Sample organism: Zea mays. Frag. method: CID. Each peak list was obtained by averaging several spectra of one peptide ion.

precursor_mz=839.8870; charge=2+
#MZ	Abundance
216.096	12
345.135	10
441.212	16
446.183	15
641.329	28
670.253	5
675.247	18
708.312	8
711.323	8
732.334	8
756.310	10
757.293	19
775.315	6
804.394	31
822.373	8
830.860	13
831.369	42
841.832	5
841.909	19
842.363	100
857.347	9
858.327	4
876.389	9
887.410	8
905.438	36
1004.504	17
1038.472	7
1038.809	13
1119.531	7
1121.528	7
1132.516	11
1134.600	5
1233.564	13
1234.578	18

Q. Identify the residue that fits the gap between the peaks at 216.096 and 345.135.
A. The gap equals 129.039 and corresponds to glutamate (E), which has a residue mass of 129.043.

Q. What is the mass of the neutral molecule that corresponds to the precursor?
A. 1677.759 Da, from (m/z − 1.00728) × 2.

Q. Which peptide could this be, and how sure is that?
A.
* SQETNDVTYSLEHR, 99%

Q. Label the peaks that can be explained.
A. p-NH3++ at 831.37, y7 at 905.44, y6 at 804.39, y5 at 641.33, b7-NH3 at 757.29, y10 M+1 at 1234.58, b6 at 675.25, y8 at 1004.50, y3 at 441.21, b4 at 446.18, p-H2O++ at 830.86, y10 at 1233.56, b2 at 216.10, b3 at 345.14, b7-H2O at 756.31, b8-H2O at 857.35, y12++ at 732.33, y7-H2O at 887.41, y9 at 1119.53, b8-NH3 at 858.33

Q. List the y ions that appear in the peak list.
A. y3, y5, y6, y7, y8, y9, y10 and y12.